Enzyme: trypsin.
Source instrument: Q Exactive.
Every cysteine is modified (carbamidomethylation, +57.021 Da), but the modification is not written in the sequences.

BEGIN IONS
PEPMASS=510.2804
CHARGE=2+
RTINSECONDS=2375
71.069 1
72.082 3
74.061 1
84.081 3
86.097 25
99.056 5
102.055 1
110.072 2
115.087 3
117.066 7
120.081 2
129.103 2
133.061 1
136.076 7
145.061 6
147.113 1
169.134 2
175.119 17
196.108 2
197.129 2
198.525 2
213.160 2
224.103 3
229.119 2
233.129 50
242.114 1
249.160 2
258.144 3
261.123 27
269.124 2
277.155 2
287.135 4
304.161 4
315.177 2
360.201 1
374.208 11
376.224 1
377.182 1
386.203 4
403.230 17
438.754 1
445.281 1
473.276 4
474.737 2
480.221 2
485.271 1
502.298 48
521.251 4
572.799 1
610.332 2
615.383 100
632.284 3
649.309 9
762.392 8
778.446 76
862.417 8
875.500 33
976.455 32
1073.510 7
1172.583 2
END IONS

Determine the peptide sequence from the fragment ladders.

With m/z 510.2804 and charge 2+, the precursor has a neutral mass of 1018.546 Da.

y series, C-terminal end first, starting from the mass of water plus a proton (19.018):
y1 175.119: +156.101 = R
y2 304.161: +129.042 = E
y3 403.230: +99.069 = V
y4 502.298: +99.068 = V
y5 615.383: +113.085 = L/I
y6 778.446: +163.063 = Y
y7 875.500: +97.054 = P
Subtract the last y ion from the whole peptide (MH+): 144.05 = a gap that fits G + S (order open)

b series, read from the N-terminus, starting from a proton (1.007):
b2 145.061: +144.054 = a gap that fits G + S (order open)
b3 242.114: +97.053 = P

These steps get as far as <gap 144.054>PYLVVER, leaving the gaps open. Read L as L or I.

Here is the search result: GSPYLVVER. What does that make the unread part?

Gap 144.054 -> GS (144.053)
Total: 1018.545 Da calculated, 1018.546 Da from the precursor.

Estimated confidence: 0.99
Matched peaks: y1 +R = 175.119, y2 +E = 304.161, y3 +V = 403.230, y4 +V = 502.298, y5 +L = 615.383, y6 +Y = 778.446, y7 +P = 875.500, b2 +GS = 145.061, b3 +P = 242.114, y2-NH3 = 287.135, y3-NH3 = 386.203, y4-NH3 = 485.271, b3-H2O = 224.103, a2 = 117.066, internal LV = 213.160, internal VE = 229.119, internal PY-CO = 233.129, internal YL-CO = 249.160, internal PY = 261.123, internal YL = 277.155, internal PYL = 374.208, internal YLV = 376.224, internal PYLV = 473.276, immonium V = 72.082, immonium L/I = 86.097, immonium E = 102.055, immonium Y = 136.076